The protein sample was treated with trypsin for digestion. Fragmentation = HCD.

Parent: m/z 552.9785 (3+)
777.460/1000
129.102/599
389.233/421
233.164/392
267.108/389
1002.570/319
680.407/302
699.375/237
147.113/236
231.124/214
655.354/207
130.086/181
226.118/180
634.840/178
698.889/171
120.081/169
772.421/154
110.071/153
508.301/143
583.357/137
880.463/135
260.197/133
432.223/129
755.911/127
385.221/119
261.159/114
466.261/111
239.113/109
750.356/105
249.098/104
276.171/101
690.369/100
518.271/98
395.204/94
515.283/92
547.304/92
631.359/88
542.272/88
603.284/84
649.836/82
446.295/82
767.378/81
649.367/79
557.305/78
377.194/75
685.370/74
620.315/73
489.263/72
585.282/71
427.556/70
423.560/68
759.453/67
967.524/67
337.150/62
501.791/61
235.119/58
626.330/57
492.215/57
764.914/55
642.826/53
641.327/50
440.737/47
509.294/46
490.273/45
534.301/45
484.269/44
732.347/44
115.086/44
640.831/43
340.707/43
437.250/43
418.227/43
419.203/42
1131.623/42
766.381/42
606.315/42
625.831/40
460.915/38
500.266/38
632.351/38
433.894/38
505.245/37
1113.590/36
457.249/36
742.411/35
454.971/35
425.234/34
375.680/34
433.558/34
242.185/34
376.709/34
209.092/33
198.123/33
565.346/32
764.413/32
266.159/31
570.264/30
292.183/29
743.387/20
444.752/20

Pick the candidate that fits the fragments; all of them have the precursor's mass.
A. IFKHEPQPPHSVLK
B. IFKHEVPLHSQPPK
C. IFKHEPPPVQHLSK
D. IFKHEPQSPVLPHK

Option A.

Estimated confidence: high, 99%
Ion assignments: {"y1": 147.113, "y2": 260.197, "y4": 446.295, "y5": 583.357, "y5++": 292.183, "y6": 680.407, "y6++": 340.707, "y7": 777.460, "y7++": 389.233, "y9": 1002.570, "y9++": 501.791, "y10": 1131.623, "y11++": 634.840, "y11+++": 423.560, "y12++": 698.889, "y12+++": 466.261, "y13++": 772.421, "y13+++": 515.283, "b2": 261.159, "b5": 655.354, "b6++": 376.709, "b7": 880.463, "b7++": 440.737, "b8++": 489.263, "b10++": 606.315, "b11++": 649.836, "b12++": 699.375, "b13++": 755.911, "y1-H2O": 129.102, "y1-NH3": 130.086, "y2-H2O": 242.185, "y5-H2O": 565.346, "y7-H2O": 759.453, "y8-NH3++": 444.752, "y10-H2O++": 557.305, "y11-H2O++": 625.831, "y11-NH3++": 626.330, "b4-H2O": 508.301, "b7-NH3++": 432.223, "b11-H2O++": 640.831, "b11-NH3++": 641.327, "b12-H2O++": 690.369, "a2": 233.164, "precursor-NH3+++": 547.304, "int PQ-CO": 198.123, "int PQ": 226.118, "int PH": 235.119, "int HE-CO": 239.113, "int HE-H2O": 249.098, "int KH": 266.159, "int HE": 267.108, "int FK": 276.171, "int KHE-H2O": 377.194, "int KHE": 395.204, "int PPHS": 419.203, "int HSVL": 437.250, "int PPHSV": 518.271, "int PHSVL": 534.301, "int FKHE": 542.272, "int PPHSVL": 631.359, "immonium H": 110.071, "immonium F": 120.081}